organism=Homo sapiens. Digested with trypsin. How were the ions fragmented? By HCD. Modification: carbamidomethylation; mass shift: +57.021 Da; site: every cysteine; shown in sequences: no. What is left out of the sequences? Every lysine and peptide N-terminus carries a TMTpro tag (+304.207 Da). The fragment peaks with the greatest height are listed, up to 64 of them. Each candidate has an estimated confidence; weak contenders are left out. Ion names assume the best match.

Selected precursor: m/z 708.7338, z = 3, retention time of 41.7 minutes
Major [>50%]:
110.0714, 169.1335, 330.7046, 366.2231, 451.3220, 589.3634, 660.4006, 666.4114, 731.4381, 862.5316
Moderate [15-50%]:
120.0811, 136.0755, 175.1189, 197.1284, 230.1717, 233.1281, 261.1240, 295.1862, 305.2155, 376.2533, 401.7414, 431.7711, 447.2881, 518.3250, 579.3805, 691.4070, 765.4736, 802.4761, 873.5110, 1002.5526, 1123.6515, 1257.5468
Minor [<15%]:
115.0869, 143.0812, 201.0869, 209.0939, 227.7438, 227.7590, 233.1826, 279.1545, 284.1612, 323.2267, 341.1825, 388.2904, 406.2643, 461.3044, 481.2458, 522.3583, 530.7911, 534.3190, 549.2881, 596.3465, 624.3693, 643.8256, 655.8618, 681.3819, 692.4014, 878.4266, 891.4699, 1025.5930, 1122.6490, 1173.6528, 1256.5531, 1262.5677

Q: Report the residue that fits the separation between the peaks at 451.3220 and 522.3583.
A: The two peaks differ by 71.0363; this matches alanine (A), residue mass 71.0371.

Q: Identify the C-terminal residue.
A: Lysine, K.

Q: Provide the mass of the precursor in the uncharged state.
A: M = (m/z − 1.00728) × 3 = 2123.180 Da.

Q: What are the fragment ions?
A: y1 +K 451.32 | y2 +A 522.36 | y3 +G 579.38 | y4 +S 666.41 | y5 +V 765.47 | y6 +P 862.53 | y6^2 431.77 | y7 +Y 1025.59 | y8 +P 1122.65 | b1 +A 376.25 | b2 +A 447.29 | b3 +A 518.33 | b4 +A 589.36 | b5 +A 660.40 | b6 +A 731.44 | b7 +A 802.48 | b8 +A 873.51 | b9 +E 1002.55 | AA-28 internal 115.09 | AA internal 143.08 | PV-28 internal 169.13 | PV internal 197.13 | AE internal 201.09 | PY-28 internal 233.13 | PY internal 261.12 | PVS internal 284.16 | PVSG internal 341.18 | imm(Y) 136.08 | intact tag 305.22 | y8+i 1123.65

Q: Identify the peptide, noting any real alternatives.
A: AAAAAAAAEPYPVSGAK
Confidence: confident
Other possibilities: none

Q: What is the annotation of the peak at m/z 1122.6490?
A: The identity of the m/z 1122.6490 peak is y8: the last 8 residues (PYPVSGAK), charge 1+.

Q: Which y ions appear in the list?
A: y1, y2, y3, y4, y5, y6, y7 and y8.

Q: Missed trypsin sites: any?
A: None.